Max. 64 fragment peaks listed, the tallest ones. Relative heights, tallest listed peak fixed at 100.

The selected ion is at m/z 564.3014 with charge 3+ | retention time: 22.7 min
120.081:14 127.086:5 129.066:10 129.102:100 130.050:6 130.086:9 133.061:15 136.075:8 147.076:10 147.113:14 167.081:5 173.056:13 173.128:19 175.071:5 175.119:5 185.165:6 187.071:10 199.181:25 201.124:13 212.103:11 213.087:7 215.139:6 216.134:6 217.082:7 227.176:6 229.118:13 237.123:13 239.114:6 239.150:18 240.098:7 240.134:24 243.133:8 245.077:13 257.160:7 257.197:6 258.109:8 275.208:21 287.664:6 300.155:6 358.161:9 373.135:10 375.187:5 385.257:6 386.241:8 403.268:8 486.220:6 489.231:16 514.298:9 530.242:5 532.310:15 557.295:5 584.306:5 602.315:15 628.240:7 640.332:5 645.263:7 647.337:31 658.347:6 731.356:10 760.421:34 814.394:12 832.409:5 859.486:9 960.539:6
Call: SSKGELETVLDEQKK
Confidence: near certain, 99%
Modifications: none; Chemical formula: C71H123N19O28; Theoretical neutral mass: 1689.8785 Da; Matched intensity: 52%; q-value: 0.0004; Residues the ladder does not order: K3-E5
Ion assignments:
- y1-18, 129.102
- y1-17, 130.086
- a2, 147.076
- y1, 147.113
- b2, 175.071
- y2-18, 257.197
- y2, 275.208
- internal GEL, 300.155
- internal LDE, 358.161
- internal DEQ, 373.135
- y3-18, 385.257
- y3-17, 386.241
- y3, 403.268
- internal LDEQ, 486.220
- b5, 489.231
- y4-18, 514.298
- y4, 532.310
- b6-18, 584.306
- b6, 602.315
- y5, 647.337
- b7, 731.356
- y6, 760.421
- b8-18, 814.394
- b8, 832.409
- y7, 859.486
- y8, 960.539

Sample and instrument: Proteolysis was carried out with trypsin. Fragmentation type: HCD.